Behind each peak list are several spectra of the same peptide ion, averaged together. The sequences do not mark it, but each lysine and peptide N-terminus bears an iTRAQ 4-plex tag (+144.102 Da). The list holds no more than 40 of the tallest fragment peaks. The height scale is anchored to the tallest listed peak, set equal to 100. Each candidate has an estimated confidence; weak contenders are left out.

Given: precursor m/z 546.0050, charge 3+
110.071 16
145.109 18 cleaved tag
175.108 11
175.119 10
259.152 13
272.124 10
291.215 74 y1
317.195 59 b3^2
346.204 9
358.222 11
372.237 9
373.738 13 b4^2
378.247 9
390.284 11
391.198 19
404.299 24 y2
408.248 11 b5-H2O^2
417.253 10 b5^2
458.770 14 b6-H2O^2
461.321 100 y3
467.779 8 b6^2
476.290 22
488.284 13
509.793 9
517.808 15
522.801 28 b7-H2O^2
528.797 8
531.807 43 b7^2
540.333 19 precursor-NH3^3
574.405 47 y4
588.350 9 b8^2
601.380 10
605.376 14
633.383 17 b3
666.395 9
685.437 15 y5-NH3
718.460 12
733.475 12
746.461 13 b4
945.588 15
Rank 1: TKDLSTQIGLK [0.99]
Modified residues: only the fixed ones | Molecular formula: C64[13C]9H130N17[15N]3O21 | Theoretical neutral mass: 1634.9932 Da | Explained intensity: 66% | Bond coverage: 8 of 10

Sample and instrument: The sample under study is from Plasmodium falciparum. MS2 fragmentation method: HCD.